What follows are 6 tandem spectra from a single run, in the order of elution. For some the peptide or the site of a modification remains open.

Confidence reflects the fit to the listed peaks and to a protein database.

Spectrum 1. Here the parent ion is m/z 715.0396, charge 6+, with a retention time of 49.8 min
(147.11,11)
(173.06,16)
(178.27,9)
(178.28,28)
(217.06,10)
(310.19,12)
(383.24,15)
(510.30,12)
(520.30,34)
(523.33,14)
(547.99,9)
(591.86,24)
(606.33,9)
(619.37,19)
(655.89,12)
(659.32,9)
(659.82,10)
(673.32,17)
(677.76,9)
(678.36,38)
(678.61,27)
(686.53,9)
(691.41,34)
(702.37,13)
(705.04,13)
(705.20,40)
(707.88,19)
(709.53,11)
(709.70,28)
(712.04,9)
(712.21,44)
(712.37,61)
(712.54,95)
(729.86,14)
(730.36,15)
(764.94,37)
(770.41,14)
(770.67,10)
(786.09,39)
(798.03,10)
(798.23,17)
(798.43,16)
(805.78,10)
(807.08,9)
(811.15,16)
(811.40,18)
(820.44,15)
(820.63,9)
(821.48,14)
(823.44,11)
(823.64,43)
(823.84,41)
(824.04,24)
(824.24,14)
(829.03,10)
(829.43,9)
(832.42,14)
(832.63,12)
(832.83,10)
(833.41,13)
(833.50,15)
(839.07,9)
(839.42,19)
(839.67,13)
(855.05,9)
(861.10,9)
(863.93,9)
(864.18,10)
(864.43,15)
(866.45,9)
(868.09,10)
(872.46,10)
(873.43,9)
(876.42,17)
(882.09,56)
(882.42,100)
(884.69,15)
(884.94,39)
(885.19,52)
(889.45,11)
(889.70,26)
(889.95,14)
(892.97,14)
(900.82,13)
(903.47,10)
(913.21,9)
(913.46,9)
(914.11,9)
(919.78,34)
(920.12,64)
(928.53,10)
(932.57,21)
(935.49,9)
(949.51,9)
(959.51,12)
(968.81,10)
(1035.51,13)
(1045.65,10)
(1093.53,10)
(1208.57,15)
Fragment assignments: y1 at 147.11, y3 at 383.24, y4 at 520.30, y5 at 619.37, y5²⁺ at 310.19, y7 at 833.50, y8 at 932.57, y9 at 1045.65, y9²⁺ at 523.33, y10²⁺ at 591.86, y11²⁺ at 655.89, y12²⁺ at 691.41, y13²⁺ at 764.94, y13³⁺ at 510.30, y14²⁺ at 821.48, y14³⁺ at 547.99, b1 at 173.06, b9 at 1208.57, b10²⁺ at 673.32, b11²⁺ at 729.86, b21³⁺ at 839.07, b22³⁺ at 882.09, b23³⁺ at 919.78, b24³⁺ at 968.81, parent-H2O⁶⁺ at 712.04, parent-NH3⁶⁺ at 712.21, parent-NH3⁶⁺ M+1 at 712.37, parent-NH3⁶⁺ M+2 at 712.54, b11²⁺ M+1 at 730.36, b22³⁺ M+1 at 882.42, b23³⁺ M+1 at 920.12
First choice: [Carbamyl]-EQEFRSIFQHIQSAQSQRSPSELFAQHIVTIVHHVK - 40%

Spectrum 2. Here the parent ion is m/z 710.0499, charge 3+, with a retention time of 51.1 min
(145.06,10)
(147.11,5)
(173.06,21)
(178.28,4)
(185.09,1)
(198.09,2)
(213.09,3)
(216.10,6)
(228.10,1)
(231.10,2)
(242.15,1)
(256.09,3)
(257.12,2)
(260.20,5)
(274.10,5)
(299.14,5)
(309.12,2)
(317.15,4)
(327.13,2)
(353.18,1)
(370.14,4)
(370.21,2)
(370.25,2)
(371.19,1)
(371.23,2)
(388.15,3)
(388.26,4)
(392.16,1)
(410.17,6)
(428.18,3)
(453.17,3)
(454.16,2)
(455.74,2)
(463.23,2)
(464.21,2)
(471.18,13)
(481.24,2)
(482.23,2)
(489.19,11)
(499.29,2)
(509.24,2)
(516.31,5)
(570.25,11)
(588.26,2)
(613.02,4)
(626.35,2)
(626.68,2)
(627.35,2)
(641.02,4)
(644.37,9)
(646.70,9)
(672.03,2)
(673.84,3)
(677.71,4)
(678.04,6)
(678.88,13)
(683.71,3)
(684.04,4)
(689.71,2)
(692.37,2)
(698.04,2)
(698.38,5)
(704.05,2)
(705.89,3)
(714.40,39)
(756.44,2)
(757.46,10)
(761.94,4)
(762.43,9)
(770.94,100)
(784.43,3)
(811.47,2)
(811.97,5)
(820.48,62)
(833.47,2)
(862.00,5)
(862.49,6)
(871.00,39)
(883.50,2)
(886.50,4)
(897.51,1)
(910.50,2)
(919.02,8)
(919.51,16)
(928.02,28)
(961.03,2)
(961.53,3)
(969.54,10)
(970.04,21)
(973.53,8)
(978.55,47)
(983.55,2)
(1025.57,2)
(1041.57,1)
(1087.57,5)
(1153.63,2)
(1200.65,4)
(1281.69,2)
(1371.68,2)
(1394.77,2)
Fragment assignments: y1 at 147.11, y2 at 260.20, y3 at 388.26, y4 at 516.31, y5 at 644.37, y6 at 757.46, y7 at 886.50, y8 at 973.53, y9 at 1087.57, y10 at 1200.65, y11²⁺ at 678.88, y12²⁺ at 714.40, y13²⁺ at 770.94, y14²⁺ at 820.48, y15²⁺ at 871.00, y16²⁺ at 928.02, y17²⁺ at 978.55, b1 at 173.06, b2 at 274.10, b3 at 388.15, b4 at 489.19, b5 at 588.26, b9 at 1041.57, b12 at 1371.68, y3-H2O at 370.25, y3-NH3 at 371.23, y4-NH3 at 499.29, y5-NH3 at 627.35, y12-NH3²⁺ at 705.89, y13-H2O²⁺ at 761.94, y13-NH3²⁺ at 762.43, y14-H2O²⁺ at 811.47, y14-NH3²⁺ at 811.97, y15-H2O²⁺ at 862.00, y15-NH3²⁺ at 862.49, y16-H2O²⁺ at 919.02, y16-NH3²⁺ at 919.51, y17-H2O²⁺ at 969.54, y17-NH3²⁺ at 970.04, b2-H2O at 256.09, b3-H2O at 370.14, b4-H2O at 471.18, b5-H2O at 570.25, b8-H2O²⁺ at 455.74, a1 at 145.06, parent-H2O³⁺ at 704.05, int(TN-H2O) at 198.09, int(TN) at 216.10, int(LQ) at 242.15, int(QQ) at 257.12, int(TNT-H2O) at 299.14, int(TNT) at 317.15, int(ELQ-H2O) at 353.18, int(LQQ) at 370.21, int(ELQ) at 371.19
First choice: [Carbamyl]-ETNTVLARLNSELQQQLK - 90%
Mass error: -0.2 ppm
Residues whose order the peaks leave open: none

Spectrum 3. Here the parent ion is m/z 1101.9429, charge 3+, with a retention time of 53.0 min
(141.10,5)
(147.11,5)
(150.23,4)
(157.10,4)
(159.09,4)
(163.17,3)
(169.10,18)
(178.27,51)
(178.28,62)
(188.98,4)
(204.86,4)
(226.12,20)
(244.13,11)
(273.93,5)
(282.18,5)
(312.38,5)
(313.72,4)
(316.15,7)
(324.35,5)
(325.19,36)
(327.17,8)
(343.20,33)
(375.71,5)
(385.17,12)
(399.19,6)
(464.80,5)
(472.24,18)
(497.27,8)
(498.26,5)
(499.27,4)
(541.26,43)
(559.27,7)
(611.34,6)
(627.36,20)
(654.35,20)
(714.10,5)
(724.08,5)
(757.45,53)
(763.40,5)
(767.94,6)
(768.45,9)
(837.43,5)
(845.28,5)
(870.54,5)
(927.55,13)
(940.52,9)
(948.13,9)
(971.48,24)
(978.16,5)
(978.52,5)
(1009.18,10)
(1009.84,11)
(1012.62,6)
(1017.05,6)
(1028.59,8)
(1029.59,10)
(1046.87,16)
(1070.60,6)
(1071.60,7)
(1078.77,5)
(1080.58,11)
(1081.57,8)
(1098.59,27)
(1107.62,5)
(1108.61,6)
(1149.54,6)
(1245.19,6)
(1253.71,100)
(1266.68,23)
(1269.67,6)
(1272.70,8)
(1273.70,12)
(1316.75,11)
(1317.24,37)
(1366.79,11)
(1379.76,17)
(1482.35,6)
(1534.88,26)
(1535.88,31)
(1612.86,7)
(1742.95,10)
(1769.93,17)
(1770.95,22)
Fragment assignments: y1 at 147.11, y7 at 757.45, y8 at 870.54, y9 at 927.55, y10 at 1028.59, y12 at 1253.71, y12²⁺ at 627.36, y13 at 1366.79, y15 at 1534.88, y15²⁺ at 767.94, y26²⁺ at 1316.75, b1 at 157.10, b2 at 244.13, b3 at 343.20, b4 at 472.24, b5 at 559.27, b12 at 1269.67, b17 at 1769.93, b2-H2O at 226.12, b3-H2O at 325.19, b5-H2O at 541.26, b6-H2O at 654.35, b10-H2O at 1107.62, b20-H2O²⁺ at 1017.05, int(PA-CO) at 141.10, int(PA) at 169.10, int(PAL) at 282.18, int(SVE) at 316.15, int(PQT) at 327.17, int(PTEA) at 399.19, int(PQTGI) at 497.27, int(PTEALV) at 611.34, y15²⁺ M+1 at 768.45, y10 M+1 at 1029.59, b10-H2O M+1 at 1108.61, y15 M+1 at 1535.88, b17 M+1 at 1770.95
First choice: [Carbamyl]-ISVESIPSLRGSITQGTPALPQTGIPTEALVK - 40%

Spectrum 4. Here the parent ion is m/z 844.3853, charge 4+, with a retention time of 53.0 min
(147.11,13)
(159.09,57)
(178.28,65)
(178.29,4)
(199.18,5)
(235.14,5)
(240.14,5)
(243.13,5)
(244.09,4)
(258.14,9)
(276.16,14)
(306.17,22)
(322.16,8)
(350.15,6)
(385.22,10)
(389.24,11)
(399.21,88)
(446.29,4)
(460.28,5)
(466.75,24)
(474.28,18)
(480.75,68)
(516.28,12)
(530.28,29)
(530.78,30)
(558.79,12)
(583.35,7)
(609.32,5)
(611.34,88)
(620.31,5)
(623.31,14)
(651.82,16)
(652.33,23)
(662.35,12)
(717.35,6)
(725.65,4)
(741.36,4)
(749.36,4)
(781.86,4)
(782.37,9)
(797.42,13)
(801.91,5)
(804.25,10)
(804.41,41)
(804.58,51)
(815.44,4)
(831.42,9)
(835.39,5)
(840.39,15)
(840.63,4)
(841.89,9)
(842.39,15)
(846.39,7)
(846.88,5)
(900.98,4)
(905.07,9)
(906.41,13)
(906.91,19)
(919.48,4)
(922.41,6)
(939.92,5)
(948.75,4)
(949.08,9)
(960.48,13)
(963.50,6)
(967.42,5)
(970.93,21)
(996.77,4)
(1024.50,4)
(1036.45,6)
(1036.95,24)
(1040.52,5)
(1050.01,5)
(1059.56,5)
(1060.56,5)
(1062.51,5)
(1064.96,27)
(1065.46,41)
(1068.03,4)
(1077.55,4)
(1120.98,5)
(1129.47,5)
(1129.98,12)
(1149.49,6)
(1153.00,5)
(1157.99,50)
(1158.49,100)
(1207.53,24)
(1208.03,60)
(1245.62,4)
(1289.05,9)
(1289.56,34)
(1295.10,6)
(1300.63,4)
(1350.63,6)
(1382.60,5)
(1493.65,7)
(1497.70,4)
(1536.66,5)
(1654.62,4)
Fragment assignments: y1 at 147.11, y2 at 276.16, y3 at 389.24, y4 at 460.28, y6 at 662.35, y15²⁺ at 841.89, y17²⁺ at 970.93, y18²⁺ at 1036.45, y19²⁺ at 1064.96, y21²⁺ at 1157.99, y22²⁺ at 1207.53, y23²⁺ at 1289.05, y25³⁺ at 967.42, b4 at 474.28, b5 at 611.34, b5²⁺ at 306.17, b6 at 797.42, b6²⁺ at 399.21, b7 at 960.48, b7²⁺ at 480.75, b8 at 1059.56, b8²⁺ at 530.28, b9²⁺ at 558.79, b10 at 1245.62, b10²⁺ at 623.31, b11²⁺ at 651.82, b12²⁺ at 717.35, b13²⁺ at 781.86, b14²⁺ at 846.39, b19²⁺ at 1120.98, y2-H2O at 258.14, y21-NH3²⁺ at 1149.49, a4 at 446.29, a5 at 583.35, int(LE) at 243.13, int(GEG) at 244.09, int(WY-CO) at 322.16, int(WY) at 350.15, imm. W at 159.09, b8²⁺ M+1 at 530.78, b11²⁺ M+1 at 652.33, b13²⁺ M+1 at 782.37, y15²⁺ M+1 at 842.39, y18²⁺ M+1 at 1036.95, b8 M+1 at 1060.56, y19²⁺ M+1 at 1065.46, y21²⁺ M+1 at 1158.49, y22²⁺ M+1 at 1208.03, y23²⁺ M+1 at 1289.56
First choice: RAFVHWYVGEGMEEGEFSEAREDMAALEK selected as M+1 - 60%

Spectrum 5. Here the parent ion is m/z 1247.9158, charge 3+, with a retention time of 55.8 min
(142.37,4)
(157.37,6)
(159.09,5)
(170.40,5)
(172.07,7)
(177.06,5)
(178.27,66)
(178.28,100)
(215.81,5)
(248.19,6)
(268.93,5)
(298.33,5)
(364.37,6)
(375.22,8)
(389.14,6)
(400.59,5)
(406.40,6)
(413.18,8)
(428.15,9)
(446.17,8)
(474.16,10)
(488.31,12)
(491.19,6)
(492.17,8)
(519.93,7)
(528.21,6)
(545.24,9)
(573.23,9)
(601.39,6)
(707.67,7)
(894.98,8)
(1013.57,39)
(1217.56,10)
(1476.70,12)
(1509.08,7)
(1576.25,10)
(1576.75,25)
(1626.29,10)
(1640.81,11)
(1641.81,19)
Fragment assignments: y3 at 375.22, y4 at 488.31, y5 at 601.39, y8 at 1013.57, y14 at 1641.81, y20²⁺ at 1217.56, y24²⁺ at 1476.70, y26²⁺ at 1576.75, y27²⁺ at 1626.29, b2 at 172.07, b5 at 491.19, b5-NH3 at 474.16, b6-NH3 at 573.23, int(PEW) at 413.18, int(DPEW) at 528.21, imm. W at 159.09
First choice: NGDGFVSLEEFLGDYRWDPTAN[Deamidated]EDPEWILVEK - 80%

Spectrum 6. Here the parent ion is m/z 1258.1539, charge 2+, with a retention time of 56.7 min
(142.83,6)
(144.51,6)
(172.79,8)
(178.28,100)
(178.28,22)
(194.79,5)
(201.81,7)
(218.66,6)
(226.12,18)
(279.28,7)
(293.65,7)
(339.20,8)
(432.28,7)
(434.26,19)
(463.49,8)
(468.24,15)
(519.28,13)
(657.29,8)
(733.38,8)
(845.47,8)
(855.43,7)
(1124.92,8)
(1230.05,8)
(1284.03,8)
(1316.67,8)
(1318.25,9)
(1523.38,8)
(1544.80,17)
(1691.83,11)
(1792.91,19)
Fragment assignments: y5 at 519.28, y8 at 845.47, y13 at 1316.67, y15 at 1544.80, y16 at 1691.83, y17 at 1792.91
First choice: GVPQIEVTFDIDAN[Deamidated]GILNVSAVDK - 75% or GVPQIEVTFDIDANGILN[Deamidated]VSAVDK - 10%

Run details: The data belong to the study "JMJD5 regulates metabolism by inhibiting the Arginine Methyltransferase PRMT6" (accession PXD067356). The study covers Homo sapiens and Mus musculus. Conditions of this sample: genotype: JMJD5 wild type. The proteins had been digested by trypsin. Mass spectrometer Orbitrap Fusion Lumos, fragmentation HCD.